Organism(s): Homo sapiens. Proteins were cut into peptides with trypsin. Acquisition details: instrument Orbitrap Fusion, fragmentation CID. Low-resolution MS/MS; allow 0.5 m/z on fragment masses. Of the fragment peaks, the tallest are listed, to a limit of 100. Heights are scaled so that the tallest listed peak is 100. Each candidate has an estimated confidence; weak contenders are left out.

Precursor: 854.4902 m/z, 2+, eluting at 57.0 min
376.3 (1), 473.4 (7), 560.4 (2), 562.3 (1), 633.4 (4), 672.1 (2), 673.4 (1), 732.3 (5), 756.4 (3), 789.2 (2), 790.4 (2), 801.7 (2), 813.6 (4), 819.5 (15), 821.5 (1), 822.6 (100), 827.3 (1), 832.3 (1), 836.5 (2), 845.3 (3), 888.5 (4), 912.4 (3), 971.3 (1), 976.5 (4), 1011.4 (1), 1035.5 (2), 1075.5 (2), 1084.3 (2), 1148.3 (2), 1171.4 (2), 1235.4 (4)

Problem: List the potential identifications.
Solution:
1) [+229.1629]-SGSTAVGVM[+15.9949]ISPK[+229.1629]	0.99

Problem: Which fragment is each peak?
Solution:
mz,ion
376.3,y1
473.4,y2
560.4,y3
673.4,y4
976.5,y7
633.4,b5
732.3,b6
789.2,b7
888.5,b8
1035.5,b9
1235.4,b11
845.3,p-H2O²⁺

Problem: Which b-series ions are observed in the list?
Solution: b5, b6, b7, b8, b9 and b11.

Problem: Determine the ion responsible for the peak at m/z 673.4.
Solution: The peak at m/z 673.4 belongs to y4, i.e. the last 4 residues (ISPK), charge 1+.